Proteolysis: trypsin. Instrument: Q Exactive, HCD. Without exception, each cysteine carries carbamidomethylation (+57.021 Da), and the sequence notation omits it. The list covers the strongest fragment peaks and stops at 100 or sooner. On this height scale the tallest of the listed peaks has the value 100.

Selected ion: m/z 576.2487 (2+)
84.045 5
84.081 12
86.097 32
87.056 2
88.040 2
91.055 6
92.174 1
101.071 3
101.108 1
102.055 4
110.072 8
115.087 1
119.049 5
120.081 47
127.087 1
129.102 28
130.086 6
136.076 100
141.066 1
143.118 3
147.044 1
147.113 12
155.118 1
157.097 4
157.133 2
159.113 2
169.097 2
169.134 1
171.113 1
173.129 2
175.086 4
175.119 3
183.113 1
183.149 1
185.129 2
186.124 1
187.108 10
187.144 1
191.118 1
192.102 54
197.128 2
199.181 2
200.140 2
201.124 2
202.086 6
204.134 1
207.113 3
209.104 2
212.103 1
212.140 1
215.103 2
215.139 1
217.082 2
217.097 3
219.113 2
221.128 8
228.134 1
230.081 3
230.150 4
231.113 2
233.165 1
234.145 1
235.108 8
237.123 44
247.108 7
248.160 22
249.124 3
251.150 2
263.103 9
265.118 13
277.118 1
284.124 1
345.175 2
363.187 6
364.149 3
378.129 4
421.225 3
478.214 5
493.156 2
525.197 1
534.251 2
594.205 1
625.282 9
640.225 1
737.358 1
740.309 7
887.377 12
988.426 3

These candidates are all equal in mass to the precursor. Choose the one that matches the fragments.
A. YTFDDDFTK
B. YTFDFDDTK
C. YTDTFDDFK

Which one? B, YTFDFDDTK. Matched b and y ion counts: 7 for A, 9 for B and 4 for C.

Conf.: very high
Ion assignments: 84.08 imm K-NH3, 88.04 imm D, 101.11 imm K, 120.08 imm F, 129.10 y1-H2O, 130.09 y1-NH3, 136.08 imm Y, 147.11 y1, 217.08 int(DT), 221.13 int(TF-CO), 230.15 y2-H2O, 231.11 int(TF-H2O), 235.11 int(FD-CO), 237.12 a2, 247.11 b2-H2O, 248.16 y2, 249.12 int(TF), 263.10 int(FD), 265.12 b2, 345.18 y3-H2O, 363.19 y3, 364.15 int(TFD), 378.13 int(DFD), 478.21 y4, 493.16 int(DFDD), 525.20 int(FDFD), 625.28 y5, 740.31 y6, 887.38 y7, 988.43 y8